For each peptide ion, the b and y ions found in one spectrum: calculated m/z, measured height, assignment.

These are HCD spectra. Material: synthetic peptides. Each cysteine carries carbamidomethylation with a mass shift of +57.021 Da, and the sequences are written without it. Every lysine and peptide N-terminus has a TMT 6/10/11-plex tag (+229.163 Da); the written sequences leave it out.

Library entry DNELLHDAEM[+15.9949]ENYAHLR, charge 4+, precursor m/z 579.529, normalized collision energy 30
951.510|8 "b6"
902.448|11 "y7"
828.872|28 "b12^2"
814.451|64 "b5"
773.405|22 "y6"
771.851|32 "b11^2"
751.328|8 "y12^2"
707.330|33 "b10^2"
701.367|61 "b4"
659.362|41 "y5"
633.812|100 "b9^2"
588.283|65 "b3"
569.291|36 "b8^2"
533.772|45 "b7^2"
501.221|10 "y12^3"
496.299|91 "y4"
476.258|21 "b6^2"
459.240|11 "b2"
425.262|70 "y3"
387.206|7 "y6^2"
345.197|10 "b1"
330.185|10 "y5^2"
288.203|25 "y2"
248.653|6 "y4^2"
213.135|24 "y3^2"
175.119|40 "y1"

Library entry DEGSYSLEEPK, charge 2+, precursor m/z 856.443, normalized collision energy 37
1367.689|2 "y10"
1239.558|18 "b9"
1238.647|3 "y9"
1181.625|1 "y8"
1110.515|24 "b8"
1094.593|2 "y7"
981.473|13 "b7"
931.530|6 "y6"
868.389|28 "b6"
844.498|5 "y5"
781.357|17 "b5"
731.414|9 "y4"
618.293|21 "b4"
602.371|12 "y3"
531.261|10 "b3"
474.240|18 "b2"
473.328|100 "y2"
376.276|16 "y1"
345.197|28 "b1"

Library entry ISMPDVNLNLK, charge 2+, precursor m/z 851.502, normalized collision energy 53
872.475|1 "b6"
773.406|21 "b5"
716.487|1 "y4"
603.403|3 "y3"
561.327|15 "b3"
489.360|8 "y2"
430.286|93 "b2"
376.276|26 "y1"
343.254|100 "b1"

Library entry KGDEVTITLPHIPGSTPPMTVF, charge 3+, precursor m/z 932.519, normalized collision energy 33
1763.047|2 "b12"
1415.851|19 "b9"
1302.767|7 "b8"
1215.677|3 "b19^2"
1201.719|6 "b7"
1088.635|3 "b6"
1053.104|12 "b16^2"
1033.502|7 "y10"
1002.580|5 "b15^2"
959.064|3 "b14^2"
888.519|3 "b4"
882.027|70 "b12^2"
825.485|100 "b11^2"
759.477|6 "b3"
756.956|11 "b10^2"
708.429|57 "b9^2"
691.348|53 "y6"
651.887|43 "b8^2"
601.363|14 "b7^2"
594.296|5 "y5"
587.428|2 "b1"
544.821|14 "b6^2"
494.297|6 "b5^2"
444.763|7 "b4^2"
380.242|17 "b3^2"
265.155|11 "y2"
166.086|8 "y1"

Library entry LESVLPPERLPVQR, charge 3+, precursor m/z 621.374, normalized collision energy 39
1091.632|6 "y9"
994.579|2 "y8"
844.501|16 "b13^2"
780.472|12 "b12^2"
771.481|63 "b5"
768.484|2 "y6"
760.433|22 "y13^2"
730.937|4 "b11^2"
695.912|24 "y12^2"
682.411|4 "b10^2"
658.397|100 "b4"
652.396|5 "y11^2"
625.869|22 "b9^2"
612.383|27 "y5"
602.862|8 "y10^2"
559.329|61 "b3"
546.320|35 "y9^2"
499.299|30 "y4"
497.793|3 "y8^2"
472.297|22 "b2"
449.267|1 "y7^2"
402.246|2 "y3"
384.746|22 "y6^2"
343.254|19 "b1"
303.178|3 "y2"
175.119|67 "y1"